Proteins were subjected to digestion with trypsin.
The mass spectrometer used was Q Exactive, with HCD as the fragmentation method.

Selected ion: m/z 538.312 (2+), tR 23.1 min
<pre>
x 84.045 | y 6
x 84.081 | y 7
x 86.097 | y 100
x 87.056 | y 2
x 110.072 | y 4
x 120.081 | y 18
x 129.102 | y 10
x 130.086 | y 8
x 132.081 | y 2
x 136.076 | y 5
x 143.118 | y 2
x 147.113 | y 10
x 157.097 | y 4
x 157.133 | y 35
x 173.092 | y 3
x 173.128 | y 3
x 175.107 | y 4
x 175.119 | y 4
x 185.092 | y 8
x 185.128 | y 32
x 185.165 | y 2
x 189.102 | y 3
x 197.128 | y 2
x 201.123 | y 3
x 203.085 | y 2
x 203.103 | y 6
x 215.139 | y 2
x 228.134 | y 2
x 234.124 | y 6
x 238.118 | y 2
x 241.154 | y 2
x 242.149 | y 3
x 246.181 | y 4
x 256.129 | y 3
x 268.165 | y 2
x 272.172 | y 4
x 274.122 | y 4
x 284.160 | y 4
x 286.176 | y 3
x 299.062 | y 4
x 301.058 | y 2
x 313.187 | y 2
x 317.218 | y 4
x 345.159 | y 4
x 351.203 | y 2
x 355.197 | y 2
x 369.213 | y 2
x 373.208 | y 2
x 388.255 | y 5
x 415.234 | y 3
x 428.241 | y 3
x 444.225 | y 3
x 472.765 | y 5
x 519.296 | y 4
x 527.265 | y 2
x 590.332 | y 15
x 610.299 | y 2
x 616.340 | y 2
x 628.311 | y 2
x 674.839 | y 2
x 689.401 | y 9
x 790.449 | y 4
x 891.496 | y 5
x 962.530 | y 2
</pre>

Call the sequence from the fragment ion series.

The precursor is at m/z 538.312, its charge is 2+, and its neutral mass is 1074.609 Da.

y series from the C-terminal end, starting value H2O + H+ (19.018):
y1 147.113: +128.095 = K
y2 246.181: +99.068 = V
y3 317.218: +71.037 = A
y4 388.255: +71.037 = A
y5 519.296: +131.041 = M
y6 590.332: +71.036 = A
y7 689.401: +99.069 = V
y8 790.449: +101.048 = T
y9 891.496: +101.047 = T
y10 962.530: +71.034 = A
Last y ion to MH+: 113.09 = L/I

b ions, from the N-terminus, starting at a proton (1.007):
b2 185.128: +184.121 = a gap consistent with A + L/I
b3 286.176: +101.048 = T

The matching sequence is IATTVAMAAVK, which has a calculated mass of 1074.611 Da. The steps do not tell L from I, so the letters chosen there are not shown by the ladders.

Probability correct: 99%
Fragment assignments: 84.081 [Imm-K-NH3], 86.097 [Imm-L/I], 129.102 [y1-H2O], 130.086 [y1-NH3], 147.113 [y1], 157.133 [a2], 173.092 [internal AT], 173.128 [internal TV-CO], 175.107 [internal TT-CO], 185.092 [internal TT-H2O], 185.128 [b2], 201.123 [internal TV], 203.085 [internal AM], 203.103 [internal TT], 242.149 [internal AAV], 246.181 [y2], 268.165 [b3-H2O], 274.122 [internal AMA], 286.176 [b3], 317.218 [y3], 345.159 [internal AMAA], 369.213 [b4-H2O], 373.208 [internal ATTV], 388.255 [y4], 472.765 [y10-H2O++], 519.296 [y5], 590.332 [y6], 689.401 [y7], 790.449 [y8], 891.496 [y9], 962.530 [y10]